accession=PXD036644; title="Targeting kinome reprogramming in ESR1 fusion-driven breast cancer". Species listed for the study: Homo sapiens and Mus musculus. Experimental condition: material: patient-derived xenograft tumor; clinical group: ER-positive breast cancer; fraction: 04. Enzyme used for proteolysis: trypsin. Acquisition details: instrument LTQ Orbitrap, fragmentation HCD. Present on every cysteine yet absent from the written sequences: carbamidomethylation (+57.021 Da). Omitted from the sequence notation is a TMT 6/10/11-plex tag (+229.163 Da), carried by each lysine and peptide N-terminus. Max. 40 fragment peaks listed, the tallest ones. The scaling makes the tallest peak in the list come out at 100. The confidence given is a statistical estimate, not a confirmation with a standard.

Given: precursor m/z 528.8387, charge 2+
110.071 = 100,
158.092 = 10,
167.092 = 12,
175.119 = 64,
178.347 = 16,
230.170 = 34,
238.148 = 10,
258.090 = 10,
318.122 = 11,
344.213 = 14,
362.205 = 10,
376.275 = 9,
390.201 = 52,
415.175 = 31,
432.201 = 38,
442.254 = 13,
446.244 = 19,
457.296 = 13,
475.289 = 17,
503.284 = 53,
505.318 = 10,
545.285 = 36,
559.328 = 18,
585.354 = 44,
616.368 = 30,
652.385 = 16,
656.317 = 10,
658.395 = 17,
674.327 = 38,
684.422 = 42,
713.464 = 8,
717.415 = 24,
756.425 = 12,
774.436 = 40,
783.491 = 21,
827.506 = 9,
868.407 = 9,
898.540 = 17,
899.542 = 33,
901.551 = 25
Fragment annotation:
y1-NH3+: 158.092
y1+: 175.119
whole tag: 230.170
b1+: 344.213
b2+: 457.296
b3+: 585.354
b4+: 684.422
y6+: 713.464
b5+: 783.491
Ranked matches: {"NIQVVVR": 0.99}
Elemental formula: C44[13C]4H86N13[15N]O12
Explained intensity: 25%
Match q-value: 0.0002
Measured neutral mass: 1055.663 Da
Looks chimeric with: CILTGHELPCR, 3+, precursor 528.94. Ions: y3+ 432.201, b2+ 503.284, y4+ 545.285, b3+ 616.368, y5+ 674.327, b4+ 717.415, b5+ 774.436, y7+ 868.407